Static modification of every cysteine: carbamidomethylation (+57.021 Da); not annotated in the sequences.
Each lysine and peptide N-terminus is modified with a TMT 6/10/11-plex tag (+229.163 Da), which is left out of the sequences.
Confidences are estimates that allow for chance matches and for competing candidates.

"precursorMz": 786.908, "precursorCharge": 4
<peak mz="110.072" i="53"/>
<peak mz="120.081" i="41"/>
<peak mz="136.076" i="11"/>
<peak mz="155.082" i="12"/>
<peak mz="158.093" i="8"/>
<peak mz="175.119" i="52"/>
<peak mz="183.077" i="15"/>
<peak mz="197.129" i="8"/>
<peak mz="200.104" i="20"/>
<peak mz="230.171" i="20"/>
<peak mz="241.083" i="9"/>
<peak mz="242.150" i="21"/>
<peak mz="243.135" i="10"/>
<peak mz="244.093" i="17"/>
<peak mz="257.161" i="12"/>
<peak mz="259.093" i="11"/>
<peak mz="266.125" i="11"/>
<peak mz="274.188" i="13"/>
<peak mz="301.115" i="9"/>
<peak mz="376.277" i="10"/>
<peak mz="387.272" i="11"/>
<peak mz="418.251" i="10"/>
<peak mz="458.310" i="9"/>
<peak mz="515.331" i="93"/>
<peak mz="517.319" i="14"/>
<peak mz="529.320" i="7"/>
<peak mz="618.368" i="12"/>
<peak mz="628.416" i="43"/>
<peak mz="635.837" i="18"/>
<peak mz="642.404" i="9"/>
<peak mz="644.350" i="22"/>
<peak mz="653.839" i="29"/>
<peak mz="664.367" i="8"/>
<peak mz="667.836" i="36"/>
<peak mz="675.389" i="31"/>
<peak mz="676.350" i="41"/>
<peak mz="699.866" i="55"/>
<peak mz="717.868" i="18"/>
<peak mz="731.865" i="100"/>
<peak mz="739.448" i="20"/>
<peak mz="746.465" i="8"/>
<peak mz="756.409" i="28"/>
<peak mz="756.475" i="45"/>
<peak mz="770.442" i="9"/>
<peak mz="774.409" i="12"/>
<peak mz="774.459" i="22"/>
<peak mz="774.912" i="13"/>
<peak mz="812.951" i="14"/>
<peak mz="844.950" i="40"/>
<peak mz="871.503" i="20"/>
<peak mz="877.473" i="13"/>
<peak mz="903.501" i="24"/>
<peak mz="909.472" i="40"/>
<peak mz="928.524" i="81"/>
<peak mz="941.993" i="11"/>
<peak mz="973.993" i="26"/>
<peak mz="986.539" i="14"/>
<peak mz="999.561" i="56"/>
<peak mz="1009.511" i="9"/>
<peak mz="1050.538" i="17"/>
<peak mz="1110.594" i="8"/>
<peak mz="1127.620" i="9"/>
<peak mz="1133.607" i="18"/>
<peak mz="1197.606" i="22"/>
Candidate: STVTGVEM(ox)FHQILEEAQAGDQLGALVR
Match probability: 0.99
Alternatives: n/a
Mods: oxidation on M8; Calculated monoisotopic mass: 3143.6124 Da; Backbone bonds with an ion: 24 of 26; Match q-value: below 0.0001; Order not fixed by the main ion series: S1-T2
Labelled peaks: imm. H = 110.072, imm. F = 120.081, y1-NH3 = 158.093, y1 = 175.119, int. AQ = 200.104, whole tag = 230.171, int. EE-H2O = 241.083, int. QI = 242.150, int. LE = 243.135, int. DQ = 244.093, y2-NH3 = 257.161, int. EE = 259.093, int. HQ = 266.125, y2 = 274.188, int. GDQ = 301.115, y3 = 387.272, b2 = 418.251, y4 = 458.310, y5 = 515.331, b3 = 517.319, b4 = 618.368, y6 = 628.416, b10++ = 667.836, b5 = 675.389, b11++ = 731.865, y7-NH3 = 739.448, a6 = 746.465, y7 = 756.475, b6 = 774.459, b13++ = 844.950, y8 = 871.503, b7 = 903.501, b14++ = 909.472, y9 = 928.524, b15++ = 973.993, b8-CH4SO = 986.539, y10 = 999.561, b16++ = 1009.511, b8 = 1050.538, y11-NH3 = 1110.594, y11 = 1127.620, b9-CH4SO = 1133.607, b9 = 1197.606

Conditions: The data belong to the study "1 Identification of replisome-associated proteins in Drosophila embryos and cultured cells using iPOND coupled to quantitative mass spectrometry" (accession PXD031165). Source species: Drosophila melanogaster. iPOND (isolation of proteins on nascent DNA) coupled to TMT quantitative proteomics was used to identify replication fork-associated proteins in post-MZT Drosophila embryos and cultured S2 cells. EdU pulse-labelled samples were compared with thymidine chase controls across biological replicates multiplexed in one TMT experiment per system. The proteins were cleaved with trypsin. Ions fragmented via HCD.